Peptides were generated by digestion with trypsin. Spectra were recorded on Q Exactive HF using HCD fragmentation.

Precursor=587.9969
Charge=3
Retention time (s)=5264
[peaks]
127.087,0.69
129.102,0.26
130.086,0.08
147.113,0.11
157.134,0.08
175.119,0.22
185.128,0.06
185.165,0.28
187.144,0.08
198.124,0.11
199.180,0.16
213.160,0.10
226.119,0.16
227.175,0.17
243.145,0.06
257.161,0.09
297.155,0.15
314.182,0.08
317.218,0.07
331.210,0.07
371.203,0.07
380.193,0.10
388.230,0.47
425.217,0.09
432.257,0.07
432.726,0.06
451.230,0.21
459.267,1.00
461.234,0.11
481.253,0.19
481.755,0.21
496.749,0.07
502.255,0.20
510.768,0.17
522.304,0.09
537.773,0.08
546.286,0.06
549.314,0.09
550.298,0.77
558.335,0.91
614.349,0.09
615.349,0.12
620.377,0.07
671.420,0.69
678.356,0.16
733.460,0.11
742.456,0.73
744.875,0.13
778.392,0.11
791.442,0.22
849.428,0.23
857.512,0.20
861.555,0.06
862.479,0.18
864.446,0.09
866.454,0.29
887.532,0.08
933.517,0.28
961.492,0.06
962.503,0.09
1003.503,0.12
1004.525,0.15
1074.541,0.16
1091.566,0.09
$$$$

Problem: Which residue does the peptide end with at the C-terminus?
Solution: Arginine, written R.

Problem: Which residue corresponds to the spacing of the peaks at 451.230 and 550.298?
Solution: The gap equals 99.068 and corresponds to valine (V), which has a residue mass of 99.068.

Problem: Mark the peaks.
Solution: 175.119 [y1]; 331.210 [y3]; 388.230 [y4]; 459.267 [y5]; 558.335 [y6]; 671.420 [y7]; 742.456 [y8]; 380.193 [b3]; 451.230 [b4]; 226.119 [b4^2]; 550.298 [b5]; 778.392 [b7]; 849.428 [b8]; 425.217 [b8^2]; 510.768 [b9^2]; 1091.566 [b10]; 546.286 [b10^2]; 257.161 [y2-NH3]; 314.182 [y3-NH3]; 371.203 [y4-NH3]; 1003.503 [b9-NH3]; 502.255 [b9-NH3^2]; 1074.541 [b10-NH3]; 537.773 [b10-NH3^2]; 522.304 [a5]; 157.134 [internal AL-CO]; 185.128 [internal AL]; 185.165 [internal LV-CO]; 213.160 [internal LV]; 243.145 [internal AK[Carbamyl]]

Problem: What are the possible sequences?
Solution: LEHAVPMAK[Carbamyl]ALVAGGVR
Confidence in the match: 90%

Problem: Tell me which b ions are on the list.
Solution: b3, b4, b5, b7, b8, b9 and b10.

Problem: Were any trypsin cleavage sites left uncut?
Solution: No missed sites.

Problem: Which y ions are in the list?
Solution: y1, y3, y4, y5, y6, y7 and y8.